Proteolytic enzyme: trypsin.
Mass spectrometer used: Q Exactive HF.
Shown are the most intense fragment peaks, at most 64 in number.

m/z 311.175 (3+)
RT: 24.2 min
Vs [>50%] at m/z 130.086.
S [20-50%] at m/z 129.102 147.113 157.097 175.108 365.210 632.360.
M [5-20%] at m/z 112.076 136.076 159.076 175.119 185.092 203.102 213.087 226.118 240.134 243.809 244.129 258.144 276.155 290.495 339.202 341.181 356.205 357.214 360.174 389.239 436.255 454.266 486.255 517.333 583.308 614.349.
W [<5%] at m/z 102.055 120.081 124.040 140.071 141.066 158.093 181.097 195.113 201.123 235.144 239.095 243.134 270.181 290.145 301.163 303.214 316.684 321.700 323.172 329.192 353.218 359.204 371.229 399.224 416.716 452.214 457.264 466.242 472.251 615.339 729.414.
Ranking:
1. TTPDKLEK (prob. 0.99)
PTMs: none
Elemental formula: C40H70N10O15
Matched intensity: 71%
Bonds covered: 6 of 7
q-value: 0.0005
Neutral mass: 930.503 Da
Order not shown by the fragments: none
Peak annotations: 102.055 Imm-E; 129.102 y1-18; 130.086 y1-17; 147.113 y1; 175.108 a2; 185.092 b2-18; 203.102 b2; 213.087 internal PD; 243.134 internal LE; 243.809 y6^3; 244.129 internal DK; 258.144 y2-18; 276.155 y2; 316.684 y5^2; 341.181 internal PDK; 356.205 y6-18^2; 357.214 internal DKL; 365.210 y6^2; 371.229 y3-18; 389.239 y3; 454.266 internal PDKL; 486.255 internal DKLE; 517.333 y4; 583.308 internal PDKLE; 614.349 y5-18; 615.339 y5-17; 632.360 y5; 729.414 y6